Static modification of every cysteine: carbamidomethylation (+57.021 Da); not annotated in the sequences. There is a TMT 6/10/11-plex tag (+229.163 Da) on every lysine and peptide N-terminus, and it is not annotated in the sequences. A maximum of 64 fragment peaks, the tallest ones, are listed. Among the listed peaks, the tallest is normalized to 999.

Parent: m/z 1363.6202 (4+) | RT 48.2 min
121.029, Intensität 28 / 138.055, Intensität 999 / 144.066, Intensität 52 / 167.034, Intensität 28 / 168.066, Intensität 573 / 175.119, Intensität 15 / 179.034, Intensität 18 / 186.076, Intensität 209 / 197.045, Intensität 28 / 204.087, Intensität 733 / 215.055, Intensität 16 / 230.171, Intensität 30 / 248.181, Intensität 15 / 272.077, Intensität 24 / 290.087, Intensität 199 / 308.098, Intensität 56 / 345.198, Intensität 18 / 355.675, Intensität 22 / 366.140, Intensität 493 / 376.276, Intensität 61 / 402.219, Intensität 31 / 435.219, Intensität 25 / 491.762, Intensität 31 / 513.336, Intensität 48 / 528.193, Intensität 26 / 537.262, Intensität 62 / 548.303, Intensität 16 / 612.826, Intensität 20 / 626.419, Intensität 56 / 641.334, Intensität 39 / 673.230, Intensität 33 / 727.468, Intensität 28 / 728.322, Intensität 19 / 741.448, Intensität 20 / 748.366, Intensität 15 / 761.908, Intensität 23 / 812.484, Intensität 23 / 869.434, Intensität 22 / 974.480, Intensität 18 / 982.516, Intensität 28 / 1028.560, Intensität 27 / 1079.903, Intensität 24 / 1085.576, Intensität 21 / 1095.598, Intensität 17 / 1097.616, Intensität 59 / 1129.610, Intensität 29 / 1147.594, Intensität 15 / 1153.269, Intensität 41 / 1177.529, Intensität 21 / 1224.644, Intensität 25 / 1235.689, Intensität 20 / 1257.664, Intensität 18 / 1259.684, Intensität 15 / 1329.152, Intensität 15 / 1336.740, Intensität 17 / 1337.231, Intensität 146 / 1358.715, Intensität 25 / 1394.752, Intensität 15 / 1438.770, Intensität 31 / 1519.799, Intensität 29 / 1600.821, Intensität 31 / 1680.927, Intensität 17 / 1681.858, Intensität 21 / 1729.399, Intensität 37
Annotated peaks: 138.055: ox HexNAc fragment, 144.066: ox HexNAc fragment, 168.066: ox HexNAc-2H2O, 186.076: ox HexNAc-H2O, 204.087: ox HexNAc, 230.171: tag ion, 290.087: ox NeuGc-H2O, 308.098: ox NeuGc, 366.140: ox HexHexNAc, 376.276: y1, 402.219: b2, 435.219: b6²⁺, 491.762: b7²⁺, 513.336: y2, 528.193: ox Hex2HexNAc, 548.303: b8²⁺, 612.826: b9²⁺, 626.419: y3, 641.334: b10²⁺, 741.448: y4, 761.908: b12²⁺, 812.484: y5, 869.434: b6, 982.516: b7, 1028.560: y7, 1085.576: Y0³⁺, 1095.598: b8, 1129.610: y8, 1153.269: Y1³⁺, 1224.644: b9, 1257.664: y9, 1358.715: y10, 1394.752: b11, 1729.399: Y1²⁺
Proposed sequence: GDTHTQILEGLQFN[+2195.7357]LTQTSEADIHK isolated at M+1, probability 0.90
Mods: an N-glycan of composition HexNAc3Hex6NeuGc2 on N14
Elemental formula: C218[13C]8H363N41[15N]2O110
Calculated mass: 5449.4342 Da
Intensity explained: 83%
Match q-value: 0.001
Precursor neutral mass: 5450.452 Da (M+1 peak)

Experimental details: Sample species: Mus musculus. Conditions of this sample: strain: NOD; fraction: HiRIEF fraction 02. The digest was prepared with trypsin. Fragmentation: HCD; instrument: Q Exactive HF.